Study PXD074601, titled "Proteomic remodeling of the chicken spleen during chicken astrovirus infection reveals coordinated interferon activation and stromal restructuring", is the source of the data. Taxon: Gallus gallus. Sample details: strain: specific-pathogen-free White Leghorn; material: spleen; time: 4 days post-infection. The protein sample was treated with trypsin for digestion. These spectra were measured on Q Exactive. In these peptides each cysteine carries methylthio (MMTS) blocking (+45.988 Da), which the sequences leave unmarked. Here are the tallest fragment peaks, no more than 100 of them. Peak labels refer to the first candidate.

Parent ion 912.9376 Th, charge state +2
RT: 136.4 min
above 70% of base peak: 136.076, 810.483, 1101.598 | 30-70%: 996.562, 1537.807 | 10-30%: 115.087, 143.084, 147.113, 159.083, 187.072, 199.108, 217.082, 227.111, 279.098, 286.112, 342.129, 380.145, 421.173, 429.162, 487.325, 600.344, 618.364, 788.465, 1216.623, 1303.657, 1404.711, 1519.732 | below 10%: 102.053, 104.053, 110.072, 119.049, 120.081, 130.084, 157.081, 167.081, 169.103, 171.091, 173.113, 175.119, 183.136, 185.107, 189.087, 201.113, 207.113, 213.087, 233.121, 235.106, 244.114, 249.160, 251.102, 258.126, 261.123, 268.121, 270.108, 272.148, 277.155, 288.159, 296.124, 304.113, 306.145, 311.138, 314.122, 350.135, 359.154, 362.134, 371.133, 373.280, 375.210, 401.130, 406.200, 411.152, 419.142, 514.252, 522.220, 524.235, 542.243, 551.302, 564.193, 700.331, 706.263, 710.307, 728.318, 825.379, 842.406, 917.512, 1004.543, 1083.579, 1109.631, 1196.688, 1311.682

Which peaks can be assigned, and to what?
y1 147.113
y3 373.280
y4 487.325
y5 618.364
y7 788.465
y8 917.512
y9 1004.543
y10 1101.598
y10²⁺ 551.302
y11 1216.623
y12 1303.657
y13 1404.711
y14 1519.732
b3 306.145
b4 421.173
b5 522.220
y1-NH3 130.084
y10-H2O 1083.579
b7-H2O 706.263
a2 115.087
internal EG 187.072
internal TS 189.087
internal AY-CO 207.113
internal DP 213.087
internal DT 217.082
internal AY 235.106
internal YD-CO 251.102
internal YD 279.098
internal DTS 304.113
internal AYD 350.135
internal YDT-H2O 362.134
internal YDT 380.145
internal DTSD 419.142
internal DPSE 429.162
Imm-M 104.053
Imm-Y 136.076

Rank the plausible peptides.
AAYDTSDPSEGLMNLLK
ID confidence: 0.99
Other candidates: none found

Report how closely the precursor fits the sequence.
The theoretical value, m/z 912.9378, yields a relative error of -0.3 ppm.